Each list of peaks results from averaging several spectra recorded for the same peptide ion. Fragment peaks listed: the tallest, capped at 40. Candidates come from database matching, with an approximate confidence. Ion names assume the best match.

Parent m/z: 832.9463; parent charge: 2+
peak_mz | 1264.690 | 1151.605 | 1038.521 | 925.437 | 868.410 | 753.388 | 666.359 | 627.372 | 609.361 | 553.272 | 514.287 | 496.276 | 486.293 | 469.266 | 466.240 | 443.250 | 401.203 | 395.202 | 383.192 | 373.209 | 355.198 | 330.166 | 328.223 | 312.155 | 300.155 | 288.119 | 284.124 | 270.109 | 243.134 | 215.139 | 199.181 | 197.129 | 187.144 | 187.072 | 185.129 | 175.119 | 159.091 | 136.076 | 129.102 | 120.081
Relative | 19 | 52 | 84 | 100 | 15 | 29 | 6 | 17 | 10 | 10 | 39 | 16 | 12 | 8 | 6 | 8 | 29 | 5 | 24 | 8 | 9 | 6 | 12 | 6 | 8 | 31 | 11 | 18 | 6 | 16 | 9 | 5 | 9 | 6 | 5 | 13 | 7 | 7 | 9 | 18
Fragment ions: 175.119: y1; 395.202: y3; 466.240: y4; 553.272: y5; 666.359: y6; 753.388: y7; 868.410: y8; 925.437: y9; 1038.521: y10; 1151.605: y11; 1264.690: y12; 187.072: b2; 288.119: b3; 401.203: b4; 514.287: b5; 627.372: b6; 270.109: b3-H2O; 383.192: b4-H2O; 496.276: b5-H2O; 609.361: b6-H2O; 373.209: a4; 486.293: a5; 187.144: int TL-CO; 197.129: int TL-H2O; 215.139: int TL; 312.155: int DTL-H2O; 328.223: int TLL; 330.166: int DTL; 443.250: int DTLL; 136.076: imm(Y)
Ranked matches:
* ADTLLILGDSLSAGYR (99%)
Theoretical neutral mass: 1663.8781 Da
Share of listed intensity explained: 87%
Bonds covered: 13 of 15
Protein match: Thioesterase 1/protease 1/lysophospholipase L1 (tesA, P0ADA1)
Taxon: Escherichia coli
Residues whose order the peaks leave open: A1-D2, G14-Y15

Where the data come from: Sample species: Escherichia coli. Precursors were fragmented using HCD.